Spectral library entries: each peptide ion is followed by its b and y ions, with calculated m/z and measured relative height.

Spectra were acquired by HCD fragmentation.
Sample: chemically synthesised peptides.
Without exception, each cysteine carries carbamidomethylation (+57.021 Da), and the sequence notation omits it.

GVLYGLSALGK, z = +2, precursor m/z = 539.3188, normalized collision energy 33
<peaks>
> x:147.113 intensity:50 id:y1
> x:157.097 intensity:250 id:b2
> x:204.134 intensity:150 id:y2
> x:270.181 intensity:290 id:b3
> x:317.218 intensity:160 id:y3
> x:388.255 intensity:100 id:y4
> x:404.732 intensity:30 id:y8 2+
> x:461.274 intensity:20 id:y9 2+
> x:475.287 intensity:200 id:y5
> x:588.372 intensity:100 id:y6
> x:645.393 intensity:999 id:y7
> x:808.456 intensity:829 id:y8
> x:921.540 intensity:260 id:y9
</peaks>

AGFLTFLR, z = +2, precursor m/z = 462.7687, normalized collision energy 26
<peaks>
> x:129.066 intensity:70 id:b2
> x:175.119 intensity:80 id:y1
> x:276.134 intensity:390 id:b3
> x:288.203 intensity:50 id:y2
> x:325.205 intensity:20 id:y5 2+
> x:389.218 intensity:40 id:b4
> x:398.739 intensity:50 id:y6 2+
> x:435.271 intensity:210 id:y3
> x:536.319 intensity:999 id:y4
> x:649.403 intensity:609 id:y5
> x:796.472 intensity:110 id:y6
> x:853.493 intensity:130 id:y7
</peaks>

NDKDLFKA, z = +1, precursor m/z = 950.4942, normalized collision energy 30
<peaks>
> x:218.150 intensity:150 id:y2
> x:365.218 intensity:130 id:y3
> x:473.199 intensity:949 id:b4
> x:478.302 intensity:120 id:y4
> x:586.283 intensity:769 id:b5
> x:593.329 intensity:240 id:y5
> x:721.424 intensity:330 id:y6
> x:733.352 intensity:999 id:b6
> x:861.446 intensity:350 id:b7
</peaks>

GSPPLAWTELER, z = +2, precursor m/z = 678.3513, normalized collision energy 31
<peaks>
> x:175.119 intensity:30 id:y1
> x:523.287 intensity:20 id:b6
> x:557.798 intensity:80 id:y9 2+
> x:606.325 intensity:999 id:y10 2+
> x:647.336 intensity:40 id:y5
> x:833.415 intensity:70 id:y6
> x:904.452 intensity:70 id:y7
> x:1017.536 intensity:30 id:y8
> x:1114.589 intensity:130 id:y9
</peaks>